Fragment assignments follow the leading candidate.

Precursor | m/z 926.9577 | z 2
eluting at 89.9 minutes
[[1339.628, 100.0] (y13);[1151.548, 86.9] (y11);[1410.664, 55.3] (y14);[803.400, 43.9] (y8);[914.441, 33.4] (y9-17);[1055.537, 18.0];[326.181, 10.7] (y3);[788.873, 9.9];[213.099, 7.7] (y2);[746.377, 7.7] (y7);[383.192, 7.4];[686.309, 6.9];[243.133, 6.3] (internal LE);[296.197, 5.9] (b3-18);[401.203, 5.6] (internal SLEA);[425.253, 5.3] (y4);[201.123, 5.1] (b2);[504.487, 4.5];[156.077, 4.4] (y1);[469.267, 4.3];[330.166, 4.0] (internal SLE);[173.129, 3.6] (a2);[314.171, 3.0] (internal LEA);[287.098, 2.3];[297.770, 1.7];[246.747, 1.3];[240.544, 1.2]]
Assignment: LSLEASTGYQGSSFVLGH
Confidence in the match: 0.99
PTMs: none | Error: +0.3 ppm | Matched intensity: 87% | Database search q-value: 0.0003 | Protein match: Protein-glutamine gamma-glutamyltransferase 2 (TGM2, P21980) | Termini: one end was not made by the enzyme | Order taken from the database: L1-S2, L3-E4, S6-T7, G8-Q10, S12-F14

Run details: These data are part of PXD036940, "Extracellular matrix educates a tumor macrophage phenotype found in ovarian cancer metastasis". The sample is from Homo sapiens. Conditions of this sample: clinical group: ovarian cancer metastasis; extract: ECM enrichment, urea solubilization, trypsin digest. Digestion: trypsin. Instrument for these spectra: Q Exactive.